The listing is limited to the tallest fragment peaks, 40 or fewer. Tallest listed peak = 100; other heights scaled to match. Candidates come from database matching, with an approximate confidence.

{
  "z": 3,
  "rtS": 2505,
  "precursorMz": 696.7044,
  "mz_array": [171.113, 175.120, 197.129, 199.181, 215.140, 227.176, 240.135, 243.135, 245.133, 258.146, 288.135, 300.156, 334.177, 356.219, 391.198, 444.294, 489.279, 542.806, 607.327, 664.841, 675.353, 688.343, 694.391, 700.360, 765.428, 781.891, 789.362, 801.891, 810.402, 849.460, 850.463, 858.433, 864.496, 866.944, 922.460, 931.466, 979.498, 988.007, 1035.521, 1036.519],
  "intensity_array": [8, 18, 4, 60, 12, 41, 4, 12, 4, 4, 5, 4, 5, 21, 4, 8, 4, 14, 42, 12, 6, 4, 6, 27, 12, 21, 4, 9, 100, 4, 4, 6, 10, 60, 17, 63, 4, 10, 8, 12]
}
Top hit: LLELGYADEAHFREVGLR (99%)
Chemical formula: C94H146N26O28 | Monoisotopic mass: 2087.0800 Da | Share of listed intensity explained: 86% | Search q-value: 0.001 | Measured neutral mass: 2087.091 Da | Stretches of unproven order: A10-E14, V15-L17
Assigned peaks: 171.113 LG internal | 175.120 y1 | 199.181 a2 | 215.140 LE-CO internal | 227.176 b2 | 243.135 LE internal | 300.156 ELG internal | 334.177 LGY internal | 356.219 b3 | 444.294 y4 | 542.806 y9++ | 607.327 y10++ | 664.841 y11++ | 700.360 y12++ | 781.891 y13++ | 801.891 y14-NH3++ | 810.402 y14++ | 858.433 y15-NH3++ | 866.944 y15++ | 922.460 y16-H2O++ | 931.466 y16++ | 979.498 y17-NH3++ | 988.007 y17++

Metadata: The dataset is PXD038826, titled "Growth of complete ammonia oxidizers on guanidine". The sample originates from Candidatus Nitrospira inopinata. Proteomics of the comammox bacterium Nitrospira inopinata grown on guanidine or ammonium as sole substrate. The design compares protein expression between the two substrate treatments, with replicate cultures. Proteins were subjected to digestion with trypsin. Fragment spectra were generated by HCD and measured on Q Exactive HF.